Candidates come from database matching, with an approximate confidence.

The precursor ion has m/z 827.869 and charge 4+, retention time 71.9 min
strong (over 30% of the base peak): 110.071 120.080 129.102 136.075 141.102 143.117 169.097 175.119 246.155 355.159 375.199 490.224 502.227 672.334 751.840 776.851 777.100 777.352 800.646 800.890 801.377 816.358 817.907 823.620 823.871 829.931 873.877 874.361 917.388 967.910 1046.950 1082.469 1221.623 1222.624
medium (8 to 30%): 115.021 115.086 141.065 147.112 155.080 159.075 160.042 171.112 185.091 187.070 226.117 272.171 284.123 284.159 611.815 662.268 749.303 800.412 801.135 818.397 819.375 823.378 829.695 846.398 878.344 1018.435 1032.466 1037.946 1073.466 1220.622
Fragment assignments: 120.080: F immonium, 141.102: internal PA-CO, 143.117: internal GL-CO, 159.075: a2, 169.097: internal PA, 171.112: internal GL, 175.119: y1, 187.070: b2, 246.155: y2, 284.123: b3, 355.159: b4, 375.199: y3, 490.224: y4, 502.227: b5, 662.268: y6, 672.334: b7, 749.303: y7, 751.840: y13^2, 801.377: b8, 816.358: y14^2, 823.620: p-NH3^4, 823.871: p-NH3^4 isotope, 873.877: y15^2, 878.344: y8, 917.388: y16^2, 967.910: y17^2, 1018.435: y18^2, 1032.466: b11, 1037.946: y19-H2O^2, 1046.950: y19^2, 1073.466: y20-H2O^2, 1082.469: y20^2
Best candidate: ADPAFGLESSGIAGTTSDEPERIEESGN(deam)DEAR
Estimated probability: 98%
Bond coverage: 22 of 31
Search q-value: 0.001
Protein match: SWI/SNF complex subunit SMARCC2 (SMARCC2, Q8TAQ2)
Species: Homo sapiens

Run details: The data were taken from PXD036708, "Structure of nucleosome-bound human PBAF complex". In terms of species, the sample is from Homo sapiens. Experimental condition: strain: Expi293F; material: purified recombinant PBAF complex bound to acetylated nucleosome; treatment: DSS cross-linking with ADP-BeF3. Digestion protease: trypsin. Peptides were fragmented with HCD and the spectra were recorded on Q Exactive.